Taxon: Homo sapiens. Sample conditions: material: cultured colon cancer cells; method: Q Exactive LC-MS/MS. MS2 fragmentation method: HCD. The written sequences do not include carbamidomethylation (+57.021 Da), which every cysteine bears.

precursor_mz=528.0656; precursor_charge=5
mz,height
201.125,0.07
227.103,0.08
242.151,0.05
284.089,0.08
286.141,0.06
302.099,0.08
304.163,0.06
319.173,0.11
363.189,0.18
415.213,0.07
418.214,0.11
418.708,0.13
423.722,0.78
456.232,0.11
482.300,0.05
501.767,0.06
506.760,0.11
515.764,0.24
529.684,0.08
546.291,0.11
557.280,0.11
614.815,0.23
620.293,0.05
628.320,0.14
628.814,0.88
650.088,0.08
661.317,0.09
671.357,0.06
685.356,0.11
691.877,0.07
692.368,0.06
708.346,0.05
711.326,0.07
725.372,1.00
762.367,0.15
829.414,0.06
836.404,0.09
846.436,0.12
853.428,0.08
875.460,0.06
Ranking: {"HSRPRPDPSPEIEGDLQPATHGSR": "90%"}
Modified residues: none | Molecular formula: C110H174N38O38 | Theoretical neutral mass: 2635.2851 Da | Protein: NADH dehydrogenase [ubiquinone] 1 alpha subcomplex subunit 8 (NDUFA8, P51970) | Stretches of unproven order: H1-D7, P8-S9, P10-E11, E13-L16, G22-R24
Peak annotations:
ion	m/z
PE internal	227.103
LQ internal	242.151
EGD-H2O internal	284.089
GDL internal	286.141
EGD internal	302.099
y(3)	319.173
y(7)++	363.189
b(7)-NH3++	415.213
y(8)-H2O++	418.214
y(8)-NH3++	418.708
b(7)++	423.722
y(4)	456.232
b(9)-H2O++	506.760
b(9)++	515.764
y(5)	557.280
b(11)-NH3++	620.293
y(6)	628.320
b(11)++	628.814
b(12)++	685.356
y(7)-NH3	708.346
y(7)	725.372
b(7)-NH3	829.414
y(8)-NH3	836.404
b(7)	846.436
y(8)	853.428